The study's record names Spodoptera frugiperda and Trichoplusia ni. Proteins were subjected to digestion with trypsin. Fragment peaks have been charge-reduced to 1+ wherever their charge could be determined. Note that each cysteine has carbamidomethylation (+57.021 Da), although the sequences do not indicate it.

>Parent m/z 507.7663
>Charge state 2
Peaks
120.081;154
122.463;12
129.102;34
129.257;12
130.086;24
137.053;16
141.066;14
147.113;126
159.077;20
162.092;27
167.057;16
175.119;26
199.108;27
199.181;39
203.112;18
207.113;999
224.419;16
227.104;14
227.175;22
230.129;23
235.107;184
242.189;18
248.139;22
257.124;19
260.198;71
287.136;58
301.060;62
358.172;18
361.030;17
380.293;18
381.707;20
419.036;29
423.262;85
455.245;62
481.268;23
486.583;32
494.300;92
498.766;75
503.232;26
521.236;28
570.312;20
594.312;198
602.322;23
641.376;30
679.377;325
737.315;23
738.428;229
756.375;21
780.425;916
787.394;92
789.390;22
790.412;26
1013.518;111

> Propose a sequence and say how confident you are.
SFTGQAYLK
ID confidence: secure
Close rivals: -

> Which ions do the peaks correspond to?
120.08 (Imm-F); 129.10 (y1-H2O); 130.09 (y1-NH3); 141.07 (internal-TG-H2O); 147.11 (y1); 159.08 (internal-TG); 207.11 (a2); 235.11 (b2); 257.12 (internal-GQA); 260.20 (y2); 287.14 (internal-TGQ); 358.17 (internal-TGQA); 381.71 (y7-H2O²⁺); 423.26 (y3); 455.25 (y8-H2O²⁺); 494.30 (y4); 498.77 (precursor-H2O²⁺); 503.23 (b5-H2O); 521.24 (b5); 679.38 (y6); 780.43 (y7)

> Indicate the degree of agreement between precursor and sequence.
Taking 507.7664 as the calculated m/z, the error equals -0.1 ppm.

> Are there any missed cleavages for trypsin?
No.